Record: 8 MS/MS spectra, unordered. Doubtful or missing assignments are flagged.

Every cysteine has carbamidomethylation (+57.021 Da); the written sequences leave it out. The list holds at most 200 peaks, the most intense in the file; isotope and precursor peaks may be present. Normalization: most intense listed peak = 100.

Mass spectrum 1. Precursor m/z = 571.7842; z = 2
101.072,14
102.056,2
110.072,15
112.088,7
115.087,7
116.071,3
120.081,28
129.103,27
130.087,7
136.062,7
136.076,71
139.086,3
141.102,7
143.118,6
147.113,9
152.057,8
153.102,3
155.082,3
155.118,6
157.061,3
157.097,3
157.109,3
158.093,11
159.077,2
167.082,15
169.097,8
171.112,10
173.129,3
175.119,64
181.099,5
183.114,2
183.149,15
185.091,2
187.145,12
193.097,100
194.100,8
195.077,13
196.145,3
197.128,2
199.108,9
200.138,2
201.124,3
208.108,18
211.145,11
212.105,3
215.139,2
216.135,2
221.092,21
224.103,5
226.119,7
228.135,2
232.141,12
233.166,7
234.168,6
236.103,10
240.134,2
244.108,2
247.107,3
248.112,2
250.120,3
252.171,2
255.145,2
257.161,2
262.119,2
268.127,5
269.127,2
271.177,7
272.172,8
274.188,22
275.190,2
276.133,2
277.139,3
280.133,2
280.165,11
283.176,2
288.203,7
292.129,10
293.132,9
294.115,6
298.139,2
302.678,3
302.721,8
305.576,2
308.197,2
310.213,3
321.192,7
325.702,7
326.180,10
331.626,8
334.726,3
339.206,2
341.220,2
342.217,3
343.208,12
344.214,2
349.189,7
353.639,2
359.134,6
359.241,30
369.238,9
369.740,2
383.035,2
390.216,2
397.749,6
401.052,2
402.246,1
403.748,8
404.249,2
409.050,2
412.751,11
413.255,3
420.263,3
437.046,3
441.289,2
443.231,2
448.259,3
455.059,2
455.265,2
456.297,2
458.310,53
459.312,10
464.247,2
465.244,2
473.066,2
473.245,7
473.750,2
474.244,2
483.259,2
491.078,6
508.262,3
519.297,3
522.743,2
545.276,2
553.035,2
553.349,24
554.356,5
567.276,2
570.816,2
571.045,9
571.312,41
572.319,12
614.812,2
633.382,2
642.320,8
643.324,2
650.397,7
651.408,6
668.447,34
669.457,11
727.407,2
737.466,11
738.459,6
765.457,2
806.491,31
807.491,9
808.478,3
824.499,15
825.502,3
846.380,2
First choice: GYSS[+79.9663]PIVALR (confidence 0.98)
Calculated mass: 1141.5533 Da | Error: +0.5 ppm | Bonds covered: 6 of 9
Peaks accounted for:
112.088  imm(R-NH3)
136.076  imm(Y)
143.118  internal VA-CO
157.109  y1-H2O
158.093  y1-NH3
171.112  internal VA
175.119  y1
183.149  internal PI-CO
193.097  a2
194.100  a2 13C
211.145  internal PI
221.092  b2
271.177  y2-NH3
280.133  a3
288.203  y2
310.213  internal PIV
334.726  y6(2+)
342.217  y3-NH3
359.241  y3
369.238  y7-H3PO4(2+)
369.740  y7-H3PO4(2+) 13C
412.751  y8-H3PO4(2+)
413.255  y8-H3PO4(2+) 13C
458.310  y4
459.312  y4 13C
668.447  y6
737.466  y7-H3PO4
824.499  y8-H3PO4
825.502  y8-H3PO4 13C

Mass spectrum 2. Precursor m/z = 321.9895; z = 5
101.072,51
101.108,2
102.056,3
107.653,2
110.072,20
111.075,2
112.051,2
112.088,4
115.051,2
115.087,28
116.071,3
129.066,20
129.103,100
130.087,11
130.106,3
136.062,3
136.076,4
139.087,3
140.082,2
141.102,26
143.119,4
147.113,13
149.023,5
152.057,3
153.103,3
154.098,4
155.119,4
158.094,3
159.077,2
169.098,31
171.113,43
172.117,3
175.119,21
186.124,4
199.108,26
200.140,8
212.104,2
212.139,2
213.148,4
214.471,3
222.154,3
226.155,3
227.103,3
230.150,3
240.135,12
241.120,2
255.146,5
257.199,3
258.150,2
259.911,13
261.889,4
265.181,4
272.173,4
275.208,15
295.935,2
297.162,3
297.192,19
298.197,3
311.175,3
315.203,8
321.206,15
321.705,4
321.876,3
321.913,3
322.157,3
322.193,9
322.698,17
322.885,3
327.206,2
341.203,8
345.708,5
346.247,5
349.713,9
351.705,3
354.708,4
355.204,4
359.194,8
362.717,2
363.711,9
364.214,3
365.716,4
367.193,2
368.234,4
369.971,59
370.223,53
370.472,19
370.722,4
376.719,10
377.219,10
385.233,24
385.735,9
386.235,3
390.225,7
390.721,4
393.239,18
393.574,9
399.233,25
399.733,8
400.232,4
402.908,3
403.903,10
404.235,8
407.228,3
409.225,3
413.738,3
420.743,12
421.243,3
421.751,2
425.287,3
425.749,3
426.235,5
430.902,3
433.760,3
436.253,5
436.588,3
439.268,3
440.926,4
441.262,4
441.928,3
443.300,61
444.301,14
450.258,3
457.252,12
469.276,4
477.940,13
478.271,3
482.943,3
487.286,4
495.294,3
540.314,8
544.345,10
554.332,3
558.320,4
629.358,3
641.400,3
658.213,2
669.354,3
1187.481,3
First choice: KETKPAAAPAPTPAKK (confidence 0.90)
Calculated mass: 1604.9250 Da | Error: -8.6 ppm | Bonds covered: 11 of 15
Peaks accounted for:
101.108  a1
102.056  imm(E)
129.103  y1-H2O
130.087  y1-NH3
130.106  y1-H2O 13C
147.113  y1
214.471  y6(3+)
222.154  y4(2+)
230.150  a2
240.135  b2-H2O
241.120  b2-NH3
257.199  y2-H2O
258.150  b2
275.208  y2
297.192  internal KPA
298.197  internal KPA 13C
327.206  internal TKP
346.247  y3
354.708  b7-H2O(2+)
355.204  b7-NH3(2+)
359.194  b3
363.711  b7(2+)
364.214  b7(2+) 13C
390.225  b8-H2O(2+)
390.721  b8-NH3(2+)
399.233  b8(2+)
399.733  b8(2+) 13C
400.232  b8(2+) 13C2
425.287  y4-H2O
443.300  y4
444.301  y4 13C
469.276  b4-H2O
487.286  b4
495.294  internal PTPAK
544.345  y5
641.400  y6

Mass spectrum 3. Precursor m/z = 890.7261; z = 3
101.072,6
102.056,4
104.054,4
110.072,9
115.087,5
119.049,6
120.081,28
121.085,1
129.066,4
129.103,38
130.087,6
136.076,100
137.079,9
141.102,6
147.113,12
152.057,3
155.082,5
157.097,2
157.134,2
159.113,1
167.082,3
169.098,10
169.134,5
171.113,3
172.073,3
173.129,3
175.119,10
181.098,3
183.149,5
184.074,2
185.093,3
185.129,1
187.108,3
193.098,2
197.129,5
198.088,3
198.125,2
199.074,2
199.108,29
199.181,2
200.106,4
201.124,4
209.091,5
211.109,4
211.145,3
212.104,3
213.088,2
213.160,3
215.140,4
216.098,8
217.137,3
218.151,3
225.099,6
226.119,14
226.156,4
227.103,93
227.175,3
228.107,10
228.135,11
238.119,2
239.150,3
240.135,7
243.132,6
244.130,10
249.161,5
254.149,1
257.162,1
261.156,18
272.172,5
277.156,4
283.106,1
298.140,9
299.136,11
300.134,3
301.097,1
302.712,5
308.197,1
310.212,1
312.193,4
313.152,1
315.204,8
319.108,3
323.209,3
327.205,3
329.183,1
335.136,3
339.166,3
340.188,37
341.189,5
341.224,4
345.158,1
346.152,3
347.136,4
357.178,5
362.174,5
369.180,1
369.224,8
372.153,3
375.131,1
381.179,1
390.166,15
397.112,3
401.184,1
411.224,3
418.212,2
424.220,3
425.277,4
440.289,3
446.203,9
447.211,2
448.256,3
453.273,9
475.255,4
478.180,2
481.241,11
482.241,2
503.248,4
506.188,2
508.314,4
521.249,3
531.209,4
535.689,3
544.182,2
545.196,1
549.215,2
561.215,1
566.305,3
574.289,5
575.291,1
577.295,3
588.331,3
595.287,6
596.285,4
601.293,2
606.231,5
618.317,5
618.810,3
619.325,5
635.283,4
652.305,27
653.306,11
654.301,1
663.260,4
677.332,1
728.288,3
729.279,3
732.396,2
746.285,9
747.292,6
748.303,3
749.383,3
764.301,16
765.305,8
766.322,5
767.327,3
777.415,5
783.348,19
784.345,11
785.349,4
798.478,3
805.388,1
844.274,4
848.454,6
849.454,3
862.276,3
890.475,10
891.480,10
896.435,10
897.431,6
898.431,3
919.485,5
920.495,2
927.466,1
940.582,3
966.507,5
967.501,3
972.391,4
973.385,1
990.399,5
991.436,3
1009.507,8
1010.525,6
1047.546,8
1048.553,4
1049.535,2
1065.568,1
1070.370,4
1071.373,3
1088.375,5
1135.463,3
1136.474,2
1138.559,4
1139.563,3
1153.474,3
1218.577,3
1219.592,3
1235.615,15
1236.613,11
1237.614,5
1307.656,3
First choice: TNT[+79.9663]FCGTPEYLAPELLMGNGYNK (confidence 0.50) or TNTFCGT[+79.9663]PEYLAPELLMGNGYNK (confidence 0.40) or T[+79.9663]NTFCGTPEYLAPELLMGNGYNK (confidence 0.05)
Peaks accounted for, assuming the first:
102.056  imm(E)
104.054  imm(M)
120.081  imm(F)
121.085  imm(F) 13C
129.103  y1-H2O
130.087  y1-NH3
136.076  imm(Y)
137.079  imm(Y) 13C
141.102  internal AP-CO
147.113  y1
157.134  internal LA-CO
169.098  internal AP
171.113  internal TP-CO
172.073  internal GN
181.098  internal TP-H2O
185.129  internal LA
198.088  b2-H2O
199.074  b2-NH3
199.108  internal TP
199.181  internal LL-CO
209.091  internal PE-H2O
215.140  internal EL-CO
216.098  b2
227.103  internal PE
227.175  internal LL
228.107  internal PE 13C
243.132  internal EL
244.130  y2-NH3
249.161  internal YL-CO
261.156  y2
277.156  internal YL
298.140  internal APE
299.136  b3-H3PO4
301.097  internal CGT-H2O
319.108  internal CGT
335.136  internal NGY
340.188  internal PEL
341.189  internal PEL 13C
372.153  internal PEY-H2O
390.166  internal PEY
397.112  b3
411.224  internal LAPE
424.220  y3
446.203  b4-H3PO4
453.273  internal PELL
481.241  y4
482.241  y4 13C
503.248  internal PEYL
544.182  b4
574.289  internal PEYLA
575.291  internal PEYLA 13C
595.287  y5
596.285  y5 13C
606.231  b5-H3PO4
618.317  y11(2+)
635.283  y6-NH3
652.305  y6
653.306  y6 13C
663.260  b6-H3PO4
764.301  b7-H3PO4
765.305  b7-H3PO4 13C
766.322  y7-NH3
767.327  y7-NH3 13C
783.348  y7
784.345  y7 13C
785.349  y7 13C2
844.274  b7-H2O
862.276  b7
896.435  y8
897.431  y8 13C
898.431  y8 13C2
990.399  b9-H3PO4
1009.507  y9
1070.370  b9-H2O
1071.373  b9-H2O 13C
1088.375  b9
1138.559  y10
1139.563  y10 13C
1153.474  b10-H3PO4
1218.577  y11-NH3
1235.615  y11
1236.613  y11 13C
1237.614  y11 13C2

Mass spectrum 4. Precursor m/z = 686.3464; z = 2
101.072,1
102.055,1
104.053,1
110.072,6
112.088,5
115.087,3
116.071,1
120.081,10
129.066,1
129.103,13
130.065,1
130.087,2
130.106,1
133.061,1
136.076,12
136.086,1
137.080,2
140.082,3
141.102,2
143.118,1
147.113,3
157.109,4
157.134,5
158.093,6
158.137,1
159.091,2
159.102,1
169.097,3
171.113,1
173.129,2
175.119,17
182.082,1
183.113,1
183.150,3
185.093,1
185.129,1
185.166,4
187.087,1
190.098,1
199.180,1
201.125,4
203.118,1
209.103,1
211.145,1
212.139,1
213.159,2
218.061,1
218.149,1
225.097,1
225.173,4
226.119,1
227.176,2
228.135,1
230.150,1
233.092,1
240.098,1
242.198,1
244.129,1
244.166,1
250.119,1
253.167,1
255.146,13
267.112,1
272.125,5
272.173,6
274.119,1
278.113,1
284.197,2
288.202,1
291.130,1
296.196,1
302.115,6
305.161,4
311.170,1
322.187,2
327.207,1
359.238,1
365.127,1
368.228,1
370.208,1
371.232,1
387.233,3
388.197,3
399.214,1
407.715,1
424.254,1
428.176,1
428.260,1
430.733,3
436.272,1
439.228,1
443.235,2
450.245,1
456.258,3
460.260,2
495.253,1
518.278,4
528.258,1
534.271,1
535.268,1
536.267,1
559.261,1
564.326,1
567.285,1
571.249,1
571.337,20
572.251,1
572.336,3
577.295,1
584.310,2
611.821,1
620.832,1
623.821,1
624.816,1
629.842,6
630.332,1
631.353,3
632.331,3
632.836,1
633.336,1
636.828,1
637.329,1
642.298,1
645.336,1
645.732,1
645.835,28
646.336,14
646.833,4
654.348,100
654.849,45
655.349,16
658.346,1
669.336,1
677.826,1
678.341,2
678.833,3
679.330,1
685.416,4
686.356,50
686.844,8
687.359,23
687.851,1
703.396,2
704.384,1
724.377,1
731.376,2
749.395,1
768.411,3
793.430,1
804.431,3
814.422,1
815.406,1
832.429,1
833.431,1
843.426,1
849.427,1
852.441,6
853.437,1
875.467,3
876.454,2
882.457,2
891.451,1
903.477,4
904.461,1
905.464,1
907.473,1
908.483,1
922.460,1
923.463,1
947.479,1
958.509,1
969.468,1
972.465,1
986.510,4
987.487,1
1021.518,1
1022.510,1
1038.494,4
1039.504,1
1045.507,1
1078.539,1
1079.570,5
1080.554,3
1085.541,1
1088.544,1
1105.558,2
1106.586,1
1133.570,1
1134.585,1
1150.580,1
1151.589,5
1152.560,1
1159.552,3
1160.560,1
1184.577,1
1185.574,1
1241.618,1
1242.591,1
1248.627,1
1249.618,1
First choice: RIGEQFTAM[+15.9949]FR (confidence 0.90)
Calculated mass: 1370.6765 Da | Error: +1.3 ppm | Bonds covered: 7 of 10
Peaks accounted for:
101.072  imm(Q)
102.055  imm(E)
104.053  imm(M)
112.088  imm(R-NH3)
120.081  imm(F)
157.109  y1-H2O
158.093  y1-NH3
175.119  y1
242.198  a2
253.167  b2-NH3
305.161  y2-NH3
322.187  y2
407.715  b7-H2O(2+)
428.260  a4
439.228  b4-NH3
443.235  b8-H2O(2+)
456.258  b4
567.285  b5-NH3
584.310  b5
654.348  parent-CH4SO(2+)
654.849  parent-CH4SO(2+) 13C
655.349  parent-CH4SO(2+) 13C2
677.826  parent-NH3(2+)
724.377  y6-CH4SO
731.376  b6
804.431  a7
814.422  b7-H2O
815.406  b7-NH3
832.429  b7
833.431  b7 13C
852.441  y7-CH4SO
853.437  y7-CH4SO 13C
875.467  a8
903.477  b8
986.510  b9-CH4SO
1038.494  y9-CH4SO
1039.504  y9-CH4SO 13C
1133.570  b10-CH4SO
1151.589  y10-CH4SO

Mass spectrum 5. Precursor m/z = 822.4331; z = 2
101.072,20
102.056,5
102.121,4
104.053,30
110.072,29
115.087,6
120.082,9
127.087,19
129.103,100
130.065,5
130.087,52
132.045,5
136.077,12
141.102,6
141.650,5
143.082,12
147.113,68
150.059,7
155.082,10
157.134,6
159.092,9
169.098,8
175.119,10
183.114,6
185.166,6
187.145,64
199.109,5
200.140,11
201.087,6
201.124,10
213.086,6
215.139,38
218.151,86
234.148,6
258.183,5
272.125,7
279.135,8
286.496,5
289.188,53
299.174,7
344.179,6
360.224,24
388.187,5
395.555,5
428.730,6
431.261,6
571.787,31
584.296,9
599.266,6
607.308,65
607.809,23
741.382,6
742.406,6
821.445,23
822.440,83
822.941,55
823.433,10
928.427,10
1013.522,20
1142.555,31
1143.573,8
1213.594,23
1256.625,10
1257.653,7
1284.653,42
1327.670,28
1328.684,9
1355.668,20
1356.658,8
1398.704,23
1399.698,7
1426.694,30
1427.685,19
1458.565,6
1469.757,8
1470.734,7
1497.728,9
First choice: TLEEIRAEAEAAAAAK (confidence 0.99)
Calculated mass: 1642.8526 Da | Error: -0.6 ppm | Bonds covered: 10 of 15
Peaks accounted for:
102.056  imm(E)
115.087  internal AA-CO
129.103  y1-H2O
130.087  y1-NH3
143.082  internal AA
147.113  y1
187.145  a2
200.140  y2-H2O
201.087  internal AE
201.124  y2-NH3
215.139  b2
218.151  y2
272.125  internal AEA
289.188  y3
344.179  b3
360.224  y4
431.261  y5
571.787  b10(2+)
607.308  b11(2+)
607.809  b11(2+) 13C
742.406  b6
1013.522  b9
1142.555  b10
1213.594  b11
1284.653  b12
1355.668  b13
1426.694  b14
1427.685  b14 13C
1469.757  a15
1497.728  b15

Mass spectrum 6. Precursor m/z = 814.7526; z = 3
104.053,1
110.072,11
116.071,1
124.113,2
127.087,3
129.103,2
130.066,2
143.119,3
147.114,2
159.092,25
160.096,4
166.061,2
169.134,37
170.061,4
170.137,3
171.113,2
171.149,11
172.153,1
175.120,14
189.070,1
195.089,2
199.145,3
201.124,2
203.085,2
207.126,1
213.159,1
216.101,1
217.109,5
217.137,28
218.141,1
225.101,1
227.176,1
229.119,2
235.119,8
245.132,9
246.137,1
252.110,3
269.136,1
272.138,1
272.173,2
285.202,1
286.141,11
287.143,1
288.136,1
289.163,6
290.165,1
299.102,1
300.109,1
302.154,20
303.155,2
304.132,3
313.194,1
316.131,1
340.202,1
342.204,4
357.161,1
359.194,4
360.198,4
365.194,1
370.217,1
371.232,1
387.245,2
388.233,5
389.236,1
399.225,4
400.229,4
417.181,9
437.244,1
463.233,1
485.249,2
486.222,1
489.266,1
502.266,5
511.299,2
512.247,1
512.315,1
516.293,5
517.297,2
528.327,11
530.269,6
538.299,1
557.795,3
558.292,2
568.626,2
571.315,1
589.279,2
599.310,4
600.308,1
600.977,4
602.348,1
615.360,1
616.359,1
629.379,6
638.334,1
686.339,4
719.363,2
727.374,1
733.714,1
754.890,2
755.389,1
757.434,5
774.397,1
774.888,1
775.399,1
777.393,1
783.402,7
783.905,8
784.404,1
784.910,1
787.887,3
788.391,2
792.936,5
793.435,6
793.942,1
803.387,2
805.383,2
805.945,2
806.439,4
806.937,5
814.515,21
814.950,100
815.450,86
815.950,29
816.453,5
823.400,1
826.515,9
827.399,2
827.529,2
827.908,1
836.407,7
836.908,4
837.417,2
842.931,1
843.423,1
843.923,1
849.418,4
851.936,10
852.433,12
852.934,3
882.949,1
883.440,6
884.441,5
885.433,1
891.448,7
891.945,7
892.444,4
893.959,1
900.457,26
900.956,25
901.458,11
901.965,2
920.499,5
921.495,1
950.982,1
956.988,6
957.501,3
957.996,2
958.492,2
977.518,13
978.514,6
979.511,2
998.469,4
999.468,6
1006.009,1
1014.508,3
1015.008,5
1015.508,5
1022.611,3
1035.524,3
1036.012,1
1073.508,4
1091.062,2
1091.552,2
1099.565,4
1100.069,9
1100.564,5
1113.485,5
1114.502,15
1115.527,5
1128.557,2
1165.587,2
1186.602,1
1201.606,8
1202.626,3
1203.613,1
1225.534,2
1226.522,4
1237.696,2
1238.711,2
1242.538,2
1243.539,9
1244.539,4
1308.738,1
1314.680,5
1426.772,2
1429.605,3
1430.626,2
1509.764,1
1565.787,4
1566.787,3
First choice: LMGLDLPHGGHLSHGYQTPQRK (confidence 0.99)
Calculated mass: 2441.2386 Da | Error: -1.1 ppm | Bonds covered: 17 of 21
Peaks accounted for:
104.053  imm(M)
110.072  imm(H)
129.103  y1-H2O
147.114  y1
217.137  a2
218.141  a2 13C
245.132  b2
246.137  b2 13C
252.110  internal HGG
285.202  y2-H2O
286.141  internal GLD
287.143  internal GLD 13C
302.154  b3
303.155  b3 13C
342.204  internal LDL
365.194  internal GGHL
370.217  y6-H2O(2+)
399.225  internal GLDL
417.181  internal MGLD
463.233  internal DLPH
486.222  internal PHGGH
489.266  y8(2+)
511.299  y4-NH3
512.247  b5-H2O
528.327  y4
530.269  b5
557.795  y9(2+)
558.292  y9(2+) 13C
599.310  internal PHGGHL
600.308  internal PHGGHL 13C
629.379  y5
754.890  y13(2+)
755.389  y13(2+) 13C
757.434  y6
774.397  y14-H2O(2+)
774.888  y14-NH3(2+)
783.402  y14(2+)
783.905  y14(2+) 13C
784.404  y14(2+) 13C2
784.910  y14(2+) 13C3
842.931  y15-H2O(2+)
851.936  y15(2+)
852.433  y15(2+) 13C
852.934  y15(2+) 13C2
891.448  y16-H2O(2+)
891.945  y16-H2O(2+) 13C
892.444  y16-H2O(2+) 13C2
900.457  y16(2+)
900.956  y16(2+) 13C
901.458  y16(2+) 13C2
901.965  y16(2+) 13C3
920.499  y7
921.495  y7 13C
956.988  y17(2+)
977.518  y8
978.514  y8 13C
979.511  y8 13C2
1006.009  y18-NH3(2+)
1014.508  y18(2+)
1015.008  y18(2+) 13C
1015.508  y18(2+) 13C2
1091.062  y20-NH3(2+)
1099.565  y20(2+)
1100.069  y20(2+) 13C
1100.564  a11
1128.557  b11
1201.606  y10
1314.680  y11
1565.787  y14
1566.787  y14 13C

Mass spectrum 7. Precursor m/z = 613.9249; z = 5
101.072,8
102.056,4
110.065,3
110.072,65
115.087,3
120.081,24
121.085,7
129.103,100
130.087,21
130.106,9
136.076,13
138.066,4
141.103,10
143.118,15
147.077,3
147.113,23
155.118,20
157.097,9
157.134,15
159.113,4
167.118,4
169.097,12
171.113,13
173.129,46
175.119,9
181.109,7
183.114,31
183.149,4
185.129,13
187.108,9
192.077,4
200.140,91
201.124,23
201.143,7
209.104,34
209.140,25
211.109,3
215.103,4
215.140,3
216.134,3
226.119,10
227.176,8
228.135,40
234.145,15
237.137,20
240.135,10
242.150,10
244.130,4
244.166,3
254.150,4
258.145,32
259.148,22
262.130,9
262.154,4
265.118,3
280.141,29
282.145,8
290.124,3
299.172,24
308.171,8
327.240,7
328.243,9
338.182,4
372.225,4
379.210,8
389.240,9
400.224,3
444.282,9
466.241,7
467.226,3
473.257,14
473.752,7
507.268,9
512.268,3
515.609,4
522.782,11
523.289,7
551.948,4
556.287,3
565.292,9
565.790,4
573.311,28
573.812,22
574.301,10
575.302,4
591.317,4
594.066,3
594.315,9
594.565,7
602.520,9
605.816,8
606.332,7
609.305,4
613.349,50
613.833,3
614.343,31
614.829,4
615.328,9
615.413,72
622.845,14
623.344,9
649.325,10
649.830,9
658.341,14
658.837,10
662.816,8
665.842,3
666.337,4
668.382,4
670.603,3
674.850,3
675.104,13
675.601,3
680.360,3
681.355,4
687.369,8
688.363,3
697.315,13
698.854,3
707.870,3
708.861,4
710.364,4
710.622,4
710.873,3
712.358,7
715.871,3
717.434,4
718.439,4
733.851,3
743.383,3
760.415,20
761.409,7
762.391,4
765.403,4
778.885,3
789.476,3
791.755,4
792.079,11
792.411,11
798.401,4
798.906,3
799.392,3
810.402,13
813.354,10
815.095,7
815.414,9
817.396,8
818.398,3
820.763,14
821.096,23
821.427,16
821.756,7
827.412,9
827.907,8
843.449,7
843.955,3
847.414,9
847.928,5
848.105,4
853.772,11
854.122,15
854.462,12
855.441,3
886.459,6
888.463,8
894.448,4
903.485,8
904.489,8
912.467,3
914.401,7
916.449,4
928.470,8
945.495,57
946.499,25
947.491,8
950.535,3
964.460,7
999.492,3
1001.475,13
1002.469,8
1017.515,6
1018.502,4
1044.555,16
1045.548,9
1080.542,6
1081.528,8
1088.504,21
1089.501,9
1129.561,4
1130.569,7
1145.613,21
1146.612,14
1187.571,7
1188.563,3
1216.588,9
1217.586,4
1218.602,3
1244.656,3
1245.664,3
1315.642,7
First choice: NLAAHVSPAFRVEEGDKVTVGQCRPLSK (confidence 0.99)
Calculated mass: 3064.5876 Da | Error: +0.2 ppm | Bonds covered: 16 of 27
Peaks accounted for:
101.072  imm(Q)
102.056  imm(E)
110.072  imm(H)
120.081  imm(F)
129.103  y1-H2O
130.087  y1-NH3
130.106  y1-H2O 13C
147.113  y1
200.140  a2
201.143  a2 13C
211.109  b2-NH3
216.134  y2-H2O
228.135  b2
234.145  y2
240.135  internal TVG-H2O
258.145  internal TVG
280.141  internal AAH
282.145  b3-NH3
299.172  b3
308.171  internal AHV
338.182  b7-H2O(2+)
379.210  internal AAHV
444.282  y4
473.257  y8(2+)
507.268  b5
515.609  y14(3+)
522.782  y9(2+)
573.311  y10(2+)
573.812  y10(2+) 13C
574.301  b11-NH3(2+)
606.332  b6
622.845  y11(2+)
623.344  y11(2+) 13C
688.363  b13-NH3(2+)
743.383  y6-NH3
760.415  y6
791.755  y21(3+)
820.763  y22(3+)
821.096  y22(3+) 13C
821.427  y22(3+) 13C2
821.756  y22(3+) 13C3
843.449  b9-H2O
847.414  b16(2+)
888.463  y7
928.470  y8-NH3
945.495  y8
946.499  y8 13C
1044.555  y9
1145.613  y10
1146.612  y10 13C

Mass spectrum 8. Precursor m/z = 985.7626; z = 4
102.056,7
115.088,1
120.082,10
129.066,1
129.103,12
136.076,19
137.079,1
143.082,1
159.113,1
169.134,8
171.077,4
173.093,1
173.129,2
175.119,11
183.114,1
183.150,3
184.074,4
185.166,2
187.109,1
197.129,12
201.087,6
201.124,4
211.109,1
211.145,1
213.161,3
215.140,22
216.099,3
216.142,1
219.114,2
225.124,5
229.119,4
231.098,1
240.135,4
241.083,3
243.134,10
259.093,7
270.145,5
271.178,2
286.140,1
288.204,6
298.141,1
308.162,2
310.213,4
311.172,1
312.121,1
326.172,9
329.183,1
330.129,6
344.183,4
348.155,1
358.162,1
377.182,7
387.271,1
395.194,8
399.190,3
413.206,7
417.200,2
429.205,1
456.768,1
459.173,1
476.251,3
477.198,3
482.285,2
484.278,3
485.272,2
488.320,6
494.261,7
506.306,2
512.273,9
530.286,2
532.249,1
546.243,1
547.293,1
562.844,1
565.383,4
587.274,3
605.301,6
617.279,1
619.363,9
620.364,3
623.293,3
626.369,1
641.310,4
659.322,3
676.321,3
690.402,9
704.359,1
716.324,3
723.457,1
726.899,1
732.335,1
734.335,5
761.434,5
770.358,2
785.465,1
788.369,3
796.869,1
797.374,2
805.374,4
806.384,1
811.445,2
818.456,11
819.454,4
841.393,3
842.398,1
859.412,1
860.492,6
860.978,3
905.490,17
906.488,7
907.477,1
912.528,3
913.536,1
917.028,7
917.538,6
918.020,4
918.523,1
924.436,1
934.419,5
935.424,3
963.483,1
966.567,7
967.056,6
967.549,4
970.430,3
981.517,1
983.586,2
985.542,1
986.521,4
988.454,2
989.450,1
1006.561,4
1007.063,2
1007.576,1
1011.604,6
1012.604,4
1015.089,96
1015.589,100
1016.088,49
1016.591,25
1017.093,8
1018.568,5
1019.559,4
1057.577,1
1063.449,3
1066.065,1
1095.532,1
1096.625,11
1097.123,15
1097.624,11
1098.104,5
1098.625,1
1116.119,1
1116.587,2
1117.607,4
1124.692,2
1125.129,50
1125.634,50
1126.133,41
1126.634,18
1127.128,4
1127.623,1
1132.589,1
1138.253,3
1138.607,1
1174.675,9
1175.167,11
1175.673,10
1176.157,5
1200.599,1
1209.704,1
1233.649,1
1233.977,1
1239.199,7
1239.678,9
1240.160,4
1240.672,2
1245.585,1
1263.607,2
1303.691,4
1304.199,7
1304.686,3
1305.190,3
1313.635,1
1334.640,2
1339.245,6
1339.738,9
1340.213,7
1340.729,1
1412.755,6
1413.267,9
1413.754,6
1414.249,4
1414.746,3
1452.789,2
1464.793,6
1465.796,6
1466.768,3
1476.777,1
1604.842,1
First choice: ELTSVEEAEKFAEEVGYPVLVRPSYVLSGAAMTVIR (confidence 0.99)
Calculated mass: 3939.0340 Da | Error: -3.2 ppm | Bonds covered: 29 of 35
Peaks accounted for:
102.056  a1
115.088  internal AA-CO
120.082  imm(F)
129.066  internal GA
136.076  imm(Y)
137.079  imm(Y) 13C
143.082  internal AA
159.113  internal SV-CO
169.134  internal PV-CO
173.093  internal EA-CO
173.129  internal LS-CO
175.119  y1
183.114  internal LS-H2O
185.166  internal VL-CO
187.109  internal SV
197.129  internal PV
201.087  internal EA
201.124  internal LS
211.109  internal VE-H2O
213.161  internal VL
215.140  a2
216.099  internal SGA
216.142  a2 13C
219.114  internal FA
225.124  b2-H2O
229.119  internal VE
231.098  internal EE-CO
241.083  internal EE-H2O
243.134  b2
259.093  internal EE
271.178  y2-NH3
286.140  internal EVG
288.204  y2
310.213  internal PVL
311.172  internal AEK-H2O
312.121  internal EEA-H2O
326.172  b3-H2O
329.183  internal AEK
330.129  internal EEA
344.183  b3
348.155  internal FAE
358.162  internal VEE
387.271  y3
413.206  b4-H2O
417.200  internal TSVE
459.173  internal EEAE
476.251  internal AEKF
477.198  internal FAEE
488.320  y4
512.273  b5-H2O
530.286  b5
565.383  internal PVLVR
619.363  y5
620.364  y5 13C
623.293  b11-H2O(2+)
641.310  b6-H2O
659.322  b6
690.402  y6
761.434  y7
770.358  b7-H2O
788.369  b7
796.869  b14(2+)
797.374  b14(2+) 13C
818.456  y8
819.454  y8 13C
841.393  b8-H2O
842.398  b8-H2O 13C
859.412  b8
860.492  y16(2+)
905.490  y9
906.488  y9 13C
917.028  y17(2+)
917.538  y17(2+) 13C
966.567  y18(2+)
970.430  b9-H2O
981.517  parent-NH3(4+)
988.454  b9
989.450  b9 13C
1006.561  y19-NH3(2+)
1007.063  y19-NH3(2+) 13C
1015.089  y19(2+)
1015.589  y19(2+) 13C
1016.088  y19(2+) 13C2
1016.591  y19(2+) 13C3
1018.568  y10
1096.625  y20(2+)
1097.123  y20(2+) 13C
1097.624  y20(2+) 13C2
1116.119  y21-H2O(2+)
1125.129  y21(2+)
1125.634  y21(2+) 13C
1126.133  y21(2+) 13C2
1126.634  y21(2+) 13C3
1174.675  y22(2+)
1175.167  y22(2+) 13C
1175.673  y22(2+) 13C2
1239.199  y23(2+)
1245.585  b11-H2O
1263.607  b11
1303.691  y24(2+)
1304.199  y24(2+) 13C
1334.640  b12
1339.245  y25(2+)
1339.738  y25(2+) 13C
1412.755  y26(2+)
1413.267  y26(2+) 13C
1464.793  y14
1465.796  y14 13C

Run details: Derived from Neurospora crassa. The digesting enzyme was trypsin. These spectra were measured on Q Exactive.